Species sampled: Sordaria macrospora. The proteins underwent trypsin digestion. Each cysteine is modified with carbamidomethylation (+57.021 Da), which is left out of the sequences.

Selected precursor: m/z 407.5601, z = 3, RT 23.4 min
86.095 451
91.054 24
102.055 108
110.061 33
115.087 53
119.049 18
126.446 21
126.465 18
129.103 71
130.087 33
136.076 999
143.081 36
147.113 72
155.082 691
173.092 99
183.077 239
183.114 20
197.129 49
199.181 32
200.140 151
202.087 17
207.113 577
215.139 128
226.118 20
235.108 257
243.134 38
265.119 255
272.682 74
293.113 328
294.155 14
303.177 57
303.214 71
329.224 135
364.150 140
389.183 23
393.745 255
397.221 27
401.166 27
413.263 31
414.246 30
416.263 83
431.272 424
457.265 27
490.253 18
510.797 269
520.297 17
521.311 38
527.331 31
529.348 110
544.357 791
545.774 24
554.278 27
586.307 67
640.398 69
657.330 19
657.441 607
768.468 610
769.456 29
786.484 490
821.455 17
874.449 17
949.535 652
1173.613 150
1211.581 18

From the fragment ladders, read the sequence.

The precursor has m/z 407.5601 and charge 3+, which gives a neutral mass of 1219.658 Da.

Here is the y series, read from the C-terminus and starting from water plus a proton (19.018):
y1 147.113: +128.095 = K
y2 303.214: +156.101 = R
y3 431.272: +128.058 = Q
y4 544.357: +113.085 = L/I
y5 657.441: +113.084 = L/I
y6 786.484: +129.043 = E
From the end of the y ladder to the whole peptide (MH+): 434.18 = an unresolved gap

Sequence with mass gaps: <gap 434.18>ELLQRK. Any L could be I.

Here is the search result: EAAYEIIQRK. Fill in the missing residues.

Gap 434.18 -> EAAY (434.180)
Calculated mass 1219.656 Da; observed 1219.658 Da.

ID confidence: almost certain
Marked peaks: {"imm(L/I)": 86.095, "a1": 102.055, "internal AA-28": 115.087, "y1-18": 129.103, "y1-17": 130.087, "imm(Y)": 136.076, "internal AA": 143.081, "y1": 147.113, "a2": 173.092, "b2-18": 183.077, "internal AY-28": 207.113, "internal EI-28": 215.139, "internal AY": 235.108, "internal EI": 243.134, "internal YE-28": 265.119, "y4^2": 272.682, "internal YE": 293.113, "y2": 303.214, "y5^2": 329.224, "internal AYE": 364.150, "y6^2": 393.745, "y3-18": 413.263, "y3-17": 414.246, "y3": 431.272, "y8^2": 510.797, "y4-17": 527.331, "y4": 544.357, "y5": 657.441, "y6-18": 768.468, "y6-17": 769.456, "y6": 786.484}